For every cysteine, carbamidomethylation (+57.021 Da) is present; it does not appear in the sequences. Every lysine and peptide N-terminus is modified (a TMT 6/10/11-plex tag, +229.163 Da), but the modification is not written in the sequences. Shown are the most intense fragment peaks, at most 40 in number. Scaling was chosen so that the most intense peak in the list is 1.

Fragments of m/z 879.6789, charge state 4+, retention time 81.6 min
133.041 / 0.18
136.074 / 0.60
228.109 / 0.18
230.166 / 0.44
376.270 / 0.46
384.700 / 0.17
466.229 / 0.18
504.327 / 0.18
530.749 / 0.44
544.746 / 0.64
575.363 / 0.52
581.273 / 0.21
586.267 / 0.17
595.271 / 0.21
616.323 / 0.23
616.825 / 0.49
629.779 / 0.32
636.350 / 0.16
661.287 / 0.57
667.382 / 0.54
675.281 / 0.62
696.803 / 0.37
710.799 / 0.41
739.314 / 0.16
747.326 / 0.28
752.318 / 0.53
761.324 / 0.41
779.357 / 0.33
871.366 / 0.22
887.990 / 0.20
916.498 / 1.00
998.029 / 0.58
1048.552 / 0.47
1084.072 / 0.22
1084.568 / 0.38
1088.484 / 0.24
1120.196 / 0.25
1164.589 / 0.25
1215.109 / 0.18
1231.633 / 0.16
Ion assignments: y1 (376.27) | y2 (504.33) | y3 (575.36) | y9(2+) (667.38) | y13(2+) (887.99) | y14(2+) (916.50) | y15(2+) (998.03) | y16(2+) (1048.55) | y17(2+) (1084.07) | b6 (1088.48) | b6(2+) (544.75) | b7(2+) (595.27) | b8(2+) (675.28) | b9(2+) (710.80) | b10(2+) (761.32) | b12(2+) (871.37) | b4-NH3 (779.36) | b7-H2O(2+) (586.27) | b10-H2O(2+) (752.32) | imm C(cam) (133.04) | imm Y (136.07) | cleaved tag (230.17) | y17(2+)+i (1084.57)
Candidates:
1. RCSYYETCATYGLNVDRVFQEVAQK, 90%
Monoisotopic mass: 3514.7379 Da
Error: -14.6 ppm
Backbone bonds with an ion: 11 of 24
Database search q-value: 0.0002
Organism: Mus musculus
Neutral mass: 3514.686 Da
Residues the ladder does not order: R1-E6, L13-D16, R17-V22

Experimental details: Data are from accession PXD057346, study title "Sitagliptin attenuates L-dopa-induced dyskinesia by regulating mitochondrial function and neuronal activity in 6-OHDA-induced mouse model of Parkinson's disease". The material is from Mus musculus. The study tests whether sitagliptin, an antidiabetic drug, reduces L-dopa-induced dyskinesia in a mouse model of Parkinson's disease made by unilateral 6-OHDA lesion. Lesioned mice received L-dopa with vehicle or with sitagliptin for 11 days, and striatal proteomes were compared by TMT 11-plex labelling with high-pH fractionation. Conditions of this sample: run type: fraction series; material: striatum; mixed conditions: vehicle + L-dopa and sitagliptin + L-dopa; fraction: fraction 11. The digest was prepared with trypsin. The fragmentation method was HCD, and the measurements were made on Orbitrap Exploris 240.